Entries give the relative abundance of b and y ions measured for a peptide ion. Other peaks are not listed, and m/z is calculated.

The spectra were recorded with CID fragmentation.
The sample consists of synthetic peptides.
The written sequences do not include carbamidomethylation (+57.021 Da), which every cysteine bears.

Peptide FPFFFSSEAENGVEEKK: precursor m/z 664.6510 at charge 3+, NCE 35
245.128	102	b2
267.150	53	y4^2
275.208	54	y2
316.684	2	y5^2
345.195	12	y6^2
392.197	81	b3
402.217	58	y7^2
404.250	30	y3
466.738	17	y8^2
502.256	75	y9^2
533.293	55	y4
539.265	52	b4
566.778	31	y10^2
610.294	64	y11^2
632.361	40	y5
653.810	103	y12^2
686.334	42	b5
689.383	65	y6
727.344	475	y13^2
773.366	15	b6
800.878	509	y14^2
803.426	79	y7
860.398	102	b7
874.412	999	y15^2
922.939	275	y16^2
923.420	275	b16^2
932.468	64	y8
989.440	72	b8
1003.505	23	y9
1060.477	37	b9
1132.548	6	y10
1189.520	31	b10
1219.580	3	y11
1303.563	9	b11
1306.612	4	y12
1360.584	14	b12
1453.681	2	y13
1459.653	5	b13
1588.695	2	b14
1717.738	2	b15

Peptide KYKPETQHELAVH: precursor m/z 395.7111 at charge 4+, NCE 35
140.758	6	b3^3
156.077	306	y1
163.595	1	y3^2
216.123	1	b5^3
220.137	14	y4^2
235.794	1	y6^3
249.806	1	b6^3
255.145	105	y2
259.160	1	b4^2
278.480	1	y7^3
284.658	52	y5^2
292.166	90	b2
292.492	90	b7^3
323.682	475	b5^2
326.182	305	y3
338.179	94	b8^3
353.188	28	y6^2
355.177	3	y9^3
374.205	10	b6^2
381.193	250	b9^3
387.528	999	y10^3
417.217	3	y7^2
418.887	61	b10^3
420.261	23	b3
430.226	86	y11^3
438.235	18	b7^2
439.266	409	y4
442.566	61	b11^3
467.741	65	y8^2
484.581	835	y12^3
506.764	127	b8^2
532.262	12	y9^2
568.309	156	y5
571.285	52	b9^2
580.788	432	y10^2
627.828	5	b10^2
646.356	14	b5
663.346	98	b11^2
705.368	9	y6
747.404	4	b6
833.426	1	y7
875.462	2	b7
934.474	4	y8

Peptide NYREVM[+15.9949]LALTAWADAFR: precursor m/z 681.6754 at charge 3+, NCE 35
197.116	2	y3^2
278.114	3	b2
282.132	37	b4^2
290.148	1	y5^2
322.187	117	y2
383.188	24	y6^2
393.224	87	y3
405.184	25	b6^2
418.706	11	y7^2
434.215	10	b3
461.726	33	b7^2
469.230	54	y8^2
497.245	175	b8^2
508.251	381	y4
525.772	35	y9^2
553.787	211	b9^2
561.291	33	y10^2
563.257	18	b4
579.289	378	y5
604.311	349	b10^2
639.829	272	b11^2
691.350	12	y12^2
732.869	296	b12^2
765.368	862	y6
768.387	487	b13^2
805.406	26	y14^2
809.361	24	b6
825.901	134	b14^2
836.405	999	y7
861.419	205	b15^2
883.456	32	y15^2
922.445	40	b7
934.954	111	b16^2
937.453	151	y8
964.988	20	y16^2
993.482	76	b8
1050.537	45	y9
1106.566	31	b9
1121.574	6	y10
1207.614	16	b10
1234.658	7	y11
1278.651	19	b11

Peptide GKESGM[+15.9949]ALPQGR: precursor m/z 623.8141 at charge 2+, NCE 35
186.124	33	b2
232.140	25	y2
315.166	54	b3
321.190	2	y6^2
339.150	3	b7^2
360.199	16	y3
394.708	2	y7^2
402.198	39	b4
423.219	7	y8^2
444.218	2	b9^2
457.252	999	y4
459.220	23	b5
466.735	3	y9^2
508.247	2	b10^2
531.256	11	y10^2
536.758	3	b11^2
570.336	147	y5
595.303	29	y11^2
606.255	100	b6
641.373	139	y6
677.292	52	b7
788.408	54	y7
790.376	489	b8
845.430	115	y8
887.429	10	b9
932.462	222	y9
1015.488	31	b10
1061.504	171	y10
1072.509	16	b11

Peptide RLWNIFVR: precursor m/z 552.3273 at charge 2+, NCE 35
175.119	370	y1
270.192	27	b2
274.187	51	y2
285.661	12	b4^2
342.203	66	b5^2
415.737	42	b6^2
417.735	31	y6^2
421.256	90	y3
456.272	60	b3
465.271	12	b7^2
474.277	12	y7^2
534.340	210	y4
570.315	210	b4
648.383	134	y5
683.399	644	b5
830.467	668	b6
834.462	470	y6
929.536	999	b7
947.546	609	y7

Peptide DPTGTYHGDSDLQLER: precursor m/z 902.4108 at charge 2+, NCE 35
304.162	3	y2
314.135	1	b3
371.156	2	b4
415.177	1	b8^2
417.246	8	y3
472.204	5	b5
488.241	1	y8^2
516.207	1	b10^2
545.304	10	y4
585.281	22	y10^2
630.262	1	b12^2
635.267	14	b6
658.388	90	y5
666.813	12	y11^2
694.292	1	b13^2
717.336	14	y12^2
745.847	71	y13^2
750.834	2	b14^2
772.326	41	b7
773.415	19	y6
796.371	79	y14^2
815.355	4	b15^2
829.348	24	b8
844.897	999	y15^2
860.447	58	y7
944.374	22	b9
975.474	20	y8
1031.406	23	b10
1032.496	128	y9
1146.433	34	b11
1169.555	92	y10
1259.517	7	b12
1332.618	26	y11
1387.576	6	b13
1433.666	5	y12
1490.687	10	y13
1500.660	5	b14
1591.735	2	y14
1629.703	11	b15

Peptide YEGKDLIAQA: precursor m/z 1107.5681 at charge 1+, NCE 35
350.135	10	b3
402.235	2	y4
478.230	40	b4
515.319	8	y5
593.257	90	b5
630.346	7	y6
706.341	213	b6
758.441	19	y7
815.462	229	y8
819.425	999	b7
890.462	549	b8
944.505	7	y9
1018.520	782	b9

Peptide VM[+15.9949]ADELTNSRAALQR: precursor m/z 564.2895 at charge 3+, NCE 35
175.119	5	y1
244.153	2	y4^2
247.111	52	b2
303.178	1	y2
318.148	18	b3
401.238	8	y7^2
416.262	4	y3
433.175	12	b4
458.260	16	y8^2
487.299	4	y4
508.783	47	y9^2
558.336	34	y5
602.785	2	b11^2
629.847	96	y11^2
638.304	3	b12^2
675.302	4	b6
687.360	170	y12^2
714.437	20	y6
722.879	999	y13^2
776.349	2	b7
796.396	130	y14^2
801.469	6	y7
890.392	1	b8
977.424	1	b9
1016.560	1	y9
1129.644	1	y10
1275.600	1	b12
1388.684	1	b13

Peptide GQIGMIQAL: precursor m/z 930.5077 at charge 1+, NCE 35
299.171	11	b3
331.198	19	y3
356.193	6	b4
444.282	61	y4
487.233	84	b5
575.322	16	y5
600.317	386	b6
632.344	60	y6
728.376	349	b7
745.428	240	y7
799.413	999	b8
873.486	2	y8

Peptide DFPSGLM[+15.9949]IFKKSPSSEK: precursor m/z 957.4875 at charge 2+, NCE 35
276.155	1	y2
360.155	7	b3
363.187	23	y3
450.219	9	y4
504.209	7	b5
519.285	11	y9^2
547.272	176	y5
576.792	4	b10^2
617.293	42	b6
634.304	213	y6
649.345	30	y11^2
684.355	13	b12^2
732.881	8	b13^2
734.397	55	y13^2
762.399	241	y7
764.328	25	b7
776.397	29	b14^2
777.913	15	y14^2
819.913	4	b15^2
826.440	354	y15^2
877.412	38	b8
884.435	104	b16^2
890.494	194	y8
899.974	999	y16^2
1024.481	42	b9
1037.563	151	y9
1150.647	81	y10
1152.576	24	b10
1280.671	121	b11
1297.682	71	y11
1367.703	54	b12
1410.766	14	y12
1464.755	5	b13
1467.788	15	y13
1551.788	8	b14
1554.820	35	y14
1638.820	6	b15
1651.872	9	y15
1767.862	1	b16

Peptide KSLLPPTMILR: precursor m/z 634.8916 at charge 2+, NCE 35
216.134	26	b2
270.181	2	b5^2
288.203	9	y2
317.191	2	y5^2
329.218	36	b3
365.718	7	y6^2
369.231	3	b7^2
401.287	7	y3
414.244	71	y7^2
442.302	228	b4
491.294	7	b9^2
527.328	11	y9^2
532.328	13	y4
539.355	28	b5
730.428	48	y6
737.456	3	b7
827.481	999	y7
868.496	8	b8
940.565	81	y8
981.580	11	b9
1053.649	49	y9
1094.664	18	b10
1140.681	146	y10

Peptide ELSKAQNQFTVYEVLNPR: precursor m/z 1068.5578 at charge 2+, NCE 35
330.166	14	b3
386.215	214	y3
458.261	94	b4
499.299	239	y4
529.298	113	b5
574.291	17	b10^2
598.367	375	y5
619.332	42	y10^2
657.357	108	b6
683.362	27	y11^2
705.357	42	b12^2
727.410	420	y6
740.383	61	y12^2
771.400	112	b7
804.412	73	y13^2
819.412	48	b14^2
839.931	59	y14^2
890.473	999	y7
899.458	108	b8
903.979	289	y15^2
947.495	640	y16^2
981.502	92	b17^2
989.541	423	y8
1046.526	888	b9
1090.589	506	y9
1147.574	93	b10
1237.658	622	y10
1246.643	249	b11
1365.716	370	y11
1409.706	115	b12
1479.759	525	y12
1538.749	165	b13
1607.818	395	y13
1637.817	108	b14
1678.855	598	y14
1750.901	134	b15
1806.950	15	y15
1864.944	269	b16
1961.997	30	b17

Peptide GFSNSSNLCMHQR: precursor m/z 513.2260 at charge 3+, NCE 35
152.092	1	y2^2
175.119	6	y1
205.097	78	b2
220.622	3	y3^2
286.142	4	y4^2
292.129	23	b3
303.178	7	y2
366.157	15	y5^2
406.172	10	b4
422.699	10	y6^2
479.721	24	y7^2
493.204	26	b5
523.237	63	y8^2
566.753	145	y9^2
571.277	8	y4
580.236	3	b6
618.250	2	b11^2
623.774	162	y10^2
667.290	999	y11^2
682.280	7	b12^2
694.279	3	b7
731.308	11	y5
807.363	4	b8
844.392	1	y6
958.435	1	y7
1045.467	1	y8

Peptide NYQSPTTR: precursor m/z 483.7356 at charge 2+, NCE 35
175.119	19	y1
276.167	24	y2
278.114	452	b2
281.153	4	y5^2
345.182	39	y6^2
377.214	20	y3
406.172	437	b3
426.714	211	y7^2
474.267	880	y4
493.204	129	b4
561.299	999	y5
590.257	7	b5
689.358	970	y6
691.305	11	b6
792.352	8	b7
852.421	4	y7